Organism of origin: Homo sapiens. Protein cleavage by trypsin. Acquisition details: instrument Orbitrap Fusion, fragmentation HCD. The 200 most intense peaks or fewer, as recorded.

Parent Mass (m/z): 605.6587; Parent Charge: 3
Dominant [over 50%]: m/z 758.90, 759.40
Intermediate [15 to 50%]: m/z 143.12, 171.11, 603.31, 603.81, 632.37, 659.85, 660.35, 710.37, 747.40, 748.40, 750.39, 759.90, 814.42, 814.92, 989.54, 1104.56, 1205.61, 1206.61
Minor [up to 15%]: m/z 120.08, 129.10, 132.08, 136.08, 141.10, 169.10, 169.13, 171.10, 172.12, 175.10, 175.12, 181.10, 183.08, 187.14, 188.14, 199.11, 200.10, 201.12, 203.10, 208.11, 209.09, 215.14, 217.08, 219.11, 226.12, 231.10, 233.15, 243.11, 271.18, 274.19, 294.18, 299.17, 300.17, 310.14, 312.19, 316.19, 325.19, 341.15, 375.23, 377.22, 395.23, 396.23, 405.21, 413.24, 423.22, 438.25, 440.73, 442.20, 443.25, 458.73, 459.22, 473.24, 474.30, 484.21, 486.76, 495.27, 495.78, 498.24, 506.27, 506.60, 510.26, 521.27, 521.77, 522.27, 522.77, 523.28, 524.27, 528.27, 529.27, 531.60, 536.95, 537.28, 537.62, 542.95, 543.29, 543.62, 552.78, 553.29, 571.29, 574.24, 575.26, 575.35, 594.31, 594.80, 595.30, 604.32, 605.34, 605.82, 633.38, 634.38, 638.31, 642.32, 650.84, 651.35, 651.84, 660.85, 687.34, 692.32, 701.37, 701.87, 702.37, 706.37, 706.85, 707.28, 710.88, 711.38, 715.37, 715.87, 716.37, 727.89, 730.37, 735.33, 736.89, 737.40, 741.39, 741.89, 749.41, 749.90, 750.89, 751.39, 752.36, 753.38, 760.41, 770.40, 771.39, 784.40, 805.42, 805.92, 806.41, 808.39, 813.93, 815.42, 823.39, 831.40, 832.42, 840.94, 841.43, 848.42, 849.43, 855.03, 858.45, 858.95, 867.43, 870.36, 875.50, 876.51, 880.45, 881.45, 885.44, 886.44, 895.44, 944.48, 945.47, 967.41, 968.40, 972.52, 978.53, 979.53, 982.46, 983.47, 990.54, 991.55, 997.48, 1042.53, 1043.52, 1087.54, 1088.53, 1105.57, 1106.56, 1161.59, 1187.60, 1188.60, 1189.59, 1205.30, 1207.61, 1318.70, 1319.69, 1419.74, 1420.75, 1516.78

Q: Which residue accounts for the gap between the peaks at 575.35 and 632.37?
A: The gap amounts to 57.02; the matching residue is glycine (G) at residue mass 57.02.

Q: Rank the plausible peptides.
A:
* VAQPTITDNKDGTVTVR	99%

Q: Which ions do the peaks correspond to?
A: 175.12 -> y1, 274.19 -> y2, 375.23 -> y3, 474.30 -> y4, 575.35 -> y5, 632.37 -> y6, 747.40 -> y7, 875.50 -> y8, 438.25 -> y8++, 989.54 -> y9, 495.27 -> y9++, 1104.56 -> y10, 552.78 -> y10++, 1205.61 -> y11, 603.31 -> y11++, 1318.70 -> y12, 659.85 -> y12++, 1419.74 -> y13, 710.37 -> y13++, 1516.78 -> y14, 758.90 -> y14++, 506.27 -> y14+++, 858.45 -> y16++, 171.11 -> b2, 299.17 -> b3, 771.39 -> b15++, 730.37 -> y7-NH3, 486.76 -> y9-NH3++, 1087.54 -> y10-NH3, 1187.60 -> y11-H2O, 650.84 -> y12-H2O++, 701.37 -> y13-H2O++, 701.87 -> y13-NH3++, 749.90 -> y14-H2O++, 750.39 -> y14-NH3++, 813.93 -> y15-H2O++, 814.42 -> y15-NH3++, 143.12 -> a2, 271.18 -> a3, 181.10 -> internal PT-H2O, 187.14 -> internal TI-CO, 199.11 -> internal PT, 200.10 -> internal AQ, 201.12 -> internal TV, 215.14 -> internal TI, 217.08 -> internal TD, 226.12 -> internal QP, 294.18 -> internal PTI-H2O, 312.19 -> internal PTI, 316.19 -> internal TIT, 413.24 -> internal PTIT, 459.22 -> internal TDNK, 528.27 -> internal PTITD, 172.12 -> b2 isotope, 300.17 -> b3 isotope, 495.78 -> y9++ isotope, 506.60 -> y14+++ isotope, 529.27 -> internal PTITD isotope, 553.29 -> y10++ isotope, 603.81 -> y11++ isotope, 604.32 -> y11++ 2nd isotope, 633.38 -> y6 isotope, 634.38 -> y6 2nd isotope, 651.35 -> y12-H2O++ isotope, 651.84 -> y12-H2O++ 2nd isotope, 660.35 -> y12++ isotope, 660.85 -> y12++ 2nd isotope, 702.37 -> y13-NH3++ isotope, 710.88 -> y13++ isotope, 711.38 -> y13++ 2nd isotope, 748.40 -> y7 isotope, 749.41 -> y7 2nd isotope, 750.89 -> y14-NH3++ isotope, 759.40 -> y14++ isotope, 759.90 -> y14++ 2nd isotope, 760.41 -> y14++ 3rd isotope, 814.92 -> y15-NH3++ isotope, 815.42 -> y15-NH3++ 2nd isotope, 858.95 -> y16++ isotope, 876.51 -> y8 isotope, 990.54 -> y9 isotope, 991.55 -> y9 2nd isotope, 1105.57 -> y10 isotope, 1106.56 -> y10 2nd isotope, 1206.61 -> y11 isotope, 1207.61 -> y11 2nd isotope, 1420.75 -> y13 isotope